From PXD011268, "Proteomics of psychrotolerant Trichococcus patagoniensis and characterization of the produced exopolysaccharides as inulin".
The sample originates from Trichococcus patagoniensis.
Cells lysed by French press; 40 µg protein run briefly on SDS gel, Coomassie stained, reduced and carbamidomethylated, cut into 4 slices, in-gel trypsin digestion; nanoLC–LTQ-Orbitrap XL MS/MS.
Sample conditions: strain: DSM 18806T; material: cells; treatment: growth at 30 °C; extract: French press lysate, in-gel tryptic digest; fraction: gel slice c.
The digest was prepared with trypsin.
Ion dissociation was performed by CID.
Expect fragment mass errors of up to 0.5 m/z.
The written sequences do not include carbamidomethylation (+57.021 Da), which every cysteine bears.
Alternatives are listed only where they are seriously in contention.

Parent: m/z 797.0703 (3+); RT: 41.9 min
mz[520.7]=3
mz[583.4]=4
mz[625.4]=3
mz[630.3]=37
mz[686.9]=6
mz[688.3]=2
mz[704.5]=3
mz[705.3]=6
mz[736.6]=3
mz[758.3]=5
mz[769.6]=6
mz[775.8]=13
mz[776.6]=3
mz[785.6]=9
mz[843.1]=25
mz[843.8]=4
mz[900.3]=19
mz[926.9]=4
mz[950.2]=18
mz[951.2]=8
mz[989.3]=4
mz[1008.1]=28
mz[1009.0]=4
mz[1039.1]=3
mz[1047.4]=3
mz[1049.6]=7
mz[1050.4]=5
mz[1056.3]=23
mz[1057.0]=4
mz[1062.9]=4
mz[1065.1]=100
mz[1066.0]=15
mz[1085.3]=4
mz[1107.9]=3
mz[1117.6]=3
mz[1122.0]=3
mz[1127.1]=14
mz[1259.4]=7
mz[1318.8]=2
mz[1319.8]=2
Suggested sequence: M(+15.99)INDTNPDFVWIGLGAPKQEK - 90%
Elemental formula: C107H165N27O33S
Calculated mass: 2388.1784 Da
Explained intensity: 56%
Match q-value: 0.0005
Source protein: N-acetylglucosaminyldiphosphoundecaprenol N-acetyl-beta-D-mannosaminyltransferase (C8U37_10236, A0A2T5IQ26)
Taxon: Trichococcus patagoniensis
Measured neutral mass: 2388.189 Da
Fragment assignments: 688.3 (b6-NH3), 705.3 (b6), 785.6 (y14-H2O++), 843.1 (y15++), 900.3 (b8-NH3 or y16++), 950.2 (y17++), 1008.1 (y18++), 1047.4 (b9-NH3), 1056.3 (y19-H2O++ or y19-NH3++), 1065.1 (y19++)